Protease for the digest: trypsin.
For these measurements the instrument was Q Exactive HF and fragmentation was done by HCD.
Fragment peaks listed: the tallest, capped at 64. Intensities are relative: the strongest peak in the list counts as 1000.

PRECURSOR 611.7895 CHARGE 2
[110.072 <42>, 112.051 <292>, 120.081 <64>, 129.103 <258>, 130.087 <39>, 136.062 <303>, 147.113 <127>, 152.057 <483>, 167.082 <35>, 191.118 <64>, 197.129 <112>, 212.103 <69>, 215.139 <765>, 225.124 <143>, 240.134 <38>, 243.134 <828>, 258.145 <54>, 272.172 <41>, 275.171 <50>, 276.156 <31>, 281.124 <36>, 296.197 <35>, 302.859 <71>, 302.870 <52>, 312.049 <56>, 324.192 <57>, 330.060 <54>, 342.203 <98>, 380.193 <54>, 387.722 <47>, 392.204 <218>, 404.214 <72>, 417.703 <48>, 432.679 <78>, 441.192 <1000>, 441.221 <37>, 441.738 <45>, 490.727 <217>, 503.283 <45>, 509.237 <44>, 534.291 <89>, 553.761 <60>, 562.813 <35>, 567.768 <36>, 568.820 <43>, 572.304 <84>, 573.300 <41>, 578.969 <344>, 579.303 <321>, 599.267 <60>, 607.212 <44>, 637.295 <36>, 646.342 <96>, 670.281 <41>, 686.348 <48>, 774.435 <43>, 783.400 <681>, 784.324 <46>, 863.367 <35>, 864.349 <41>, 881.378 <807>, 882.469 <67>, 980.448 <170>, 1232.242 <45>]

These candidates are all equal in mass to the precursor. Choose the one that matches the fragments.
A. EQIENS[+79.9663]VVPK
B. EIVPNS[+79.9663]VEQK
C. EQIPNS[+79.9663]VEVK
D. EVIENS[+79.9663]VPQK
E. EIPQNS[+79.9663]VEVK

EIVPNS[+79.9663]VEQK, choice B.

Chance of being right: 99%
Labelled peaks: 129.103 is y1-H2O, 130.087 is y1-NH3, 147.113 is y1, 197.129 is VP internal, 212.103 is PN internal, 215.139 is a2, 225.124 is b2-H2O, 243.134 is b2, 258.145 is y2-NH3, 275.171 is y2, 324.192 is b3-H2O, 342.203 is b3, 392.204 is y7-H3PO4 2+, 404.214 is y3, 432.679 is y7-NH3 2+, 441.192 is y7 2+, 441.738 is y8-H3PO4 2+, 490.727 is y8 2+, 503.283 is y4, 572.304 is y5-H3PO4, 607.212 is PNS[+79.9663]VE internal, 670.281 is y5, 686.348 is y6-H3PO4, 783.400 is y7-H3PO4, 784.324 is y6, 863.367 is y7-H2O, 864.349 is y7-NH3, 881.378 is y7, 882.469 is y8-H3PO4, 980.448 is y8